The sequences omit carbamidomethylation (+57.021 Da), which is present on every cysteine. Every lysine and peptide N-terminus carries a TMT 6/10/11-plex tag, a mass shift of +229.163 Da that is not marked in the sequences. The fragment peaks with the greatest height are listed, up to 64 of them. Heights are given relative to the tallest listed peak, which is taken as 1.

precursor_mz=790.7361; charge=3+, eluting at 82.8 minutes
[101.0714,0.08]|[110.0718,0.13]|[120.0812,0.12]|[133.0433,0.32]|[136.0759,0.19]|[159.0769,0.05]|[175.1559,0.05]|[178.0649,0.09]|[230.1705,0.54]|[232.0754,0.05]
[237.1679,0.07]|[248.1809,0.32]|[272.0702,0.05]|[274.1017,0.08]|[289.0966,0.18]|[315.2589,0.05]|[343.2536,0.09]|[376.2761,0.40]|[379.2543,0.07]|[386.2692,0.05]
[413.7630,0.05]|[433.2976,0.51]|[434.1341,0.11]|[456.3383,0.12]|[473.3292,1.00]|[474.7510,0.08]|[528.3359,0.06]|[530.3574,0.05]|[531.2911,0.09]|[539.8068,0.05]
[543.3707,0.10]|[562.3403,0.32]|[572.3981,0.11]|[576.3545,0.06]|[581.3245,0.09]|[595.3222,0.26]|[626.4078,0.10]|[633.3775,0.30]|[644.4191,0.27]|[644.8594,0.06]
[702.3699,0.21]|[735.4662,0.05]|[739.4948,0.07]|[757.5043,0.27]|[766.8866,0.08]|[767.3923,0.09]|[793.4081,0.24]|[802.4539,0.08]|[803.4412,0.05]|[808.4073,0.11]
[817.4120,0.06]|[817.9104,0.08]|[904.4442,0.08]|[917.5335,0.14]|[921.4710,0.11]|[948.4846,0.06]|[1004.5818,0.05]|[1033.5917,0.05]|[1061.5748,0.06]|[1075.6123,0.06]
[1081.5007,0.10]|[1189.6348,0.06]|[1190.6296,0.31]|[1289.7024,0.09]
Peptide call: LLSTLCSADVCQCAEGK (confidence 99%)
Modifications: only the fixed ones
Elemental formula: C92[13C]8H170N24[15N]2O33S3
Mass error: +2.9 ppm
Intensity explained: 55%
Backbone bonds with an ion: 15 of 16
Protein match: C4a anaphylatoxin (A0ABI7YU38)
Residues: 1682-1698
Protein's organism: Felis catus
Neutral mass: 2369.186 Da
Order not fixed by the main ion series: S7-A8
Fragment ions:
mz,ion
101.07,Imm-Q
133.04,Imm-C(cam)
159.08,SA internal
230.17,whole tag
232.08,CA internal
274.10,SAD internal
289.10,CQ internal
315.26,a1
343.25,b1
376.28,y1
433.30,y2
434.13,CSAD internal
456.34,b2
543.37,b3
562.34,y3
626.41,b4-H2O
633.38,y4
644.42,b4
739.49,b5-H2O
757.50,b5
793.41,y5
904.44,y6-NH3
917.53,b6
921.47,y6
1075.61,b8
1081.50,y7
1190.63,b9
1289.70,b10

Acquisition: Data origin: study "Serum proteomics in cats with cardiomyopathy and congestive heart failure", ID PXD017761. Sample source (organism): Felis catus. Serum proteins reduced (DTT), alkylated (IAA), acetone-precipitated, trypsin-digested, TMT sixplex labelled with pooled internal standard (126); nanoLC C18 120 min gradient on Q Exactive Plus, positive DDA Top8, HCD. Sample details: material: serum. The enzyme used for digestion was trypsin.